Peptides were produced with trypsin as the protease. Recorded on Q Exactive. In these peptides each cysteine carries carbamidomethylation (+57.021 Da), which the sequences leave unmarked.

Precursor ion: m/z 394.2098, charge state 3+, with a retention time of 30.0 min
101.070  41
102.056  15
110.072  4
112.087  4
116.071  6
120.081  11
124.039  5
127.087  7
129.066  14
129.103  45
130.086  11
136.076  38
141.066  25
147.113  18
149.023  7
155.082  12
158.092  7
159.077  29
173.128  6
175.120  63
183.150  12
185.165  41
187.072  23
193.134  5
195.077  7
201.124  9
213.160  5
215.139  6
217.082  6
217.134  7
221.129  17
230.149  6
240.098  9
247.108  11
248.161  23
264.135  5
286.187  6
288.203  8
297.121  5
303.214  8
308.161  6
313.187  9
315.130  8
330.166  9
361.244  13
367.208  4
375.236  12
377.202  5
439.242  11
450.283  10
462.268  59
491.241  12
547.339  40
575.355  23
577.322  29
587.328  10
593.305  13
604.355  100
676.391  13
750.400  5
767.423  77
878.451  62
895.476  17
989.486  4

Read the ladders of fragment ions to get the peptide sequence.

The precursor is at m/z 394.2098, its charge is 3+, and its neutral mass is 1179.608 Da.

The y series is read from the C-terminus and starts from water plus a proton (19.018):
y1 175.120: +156.102 = R
y2 303.214: +128.094 = K
y3 450.283: +147.069 = F
y4 547.339: +97.056 = P
y5 604.355: +57.016 = G
y6 767.423: +163.068 = Y
y7 895.476: +128.053 = Q
The gap from the last y ion to the whole peptide (MH+) is 285.14, which corresponds to maybe E + R, or V + W; order not shown

Putting the steps together: [285.14 Da]QYGPFKR. This is not a full sequence.

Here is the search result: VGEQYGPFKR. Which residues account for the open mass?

The gap of 285.14 is VGE, calculated 285.132.
Whole peptide: calculated 1179.604 Da, measured 1179.608.

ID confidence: 0.99
Explained peaks:
mz,ion
101.07,imm Q
102.06,imm E
112.09,imm R-NH3
120.08,imm F
127.09,internal GP-CO
129.10,a2
136.08,imm Y
155.08,internal GP
158.09,y1-NH3
159.08,internal GE-CO
175.12,y1
187.07,internal GE
217.13,y3-NH3++
286.19,y2-NH3
297.12,internal GEQ-H2O
303.21,y2
315.13,internal GEQ
450.28,y3
547.34,y4
587.33,y5-NH3
604.36,y5
750.40,y6-NH3
767.42,y6
878.45,y7-NH3
895.48,y7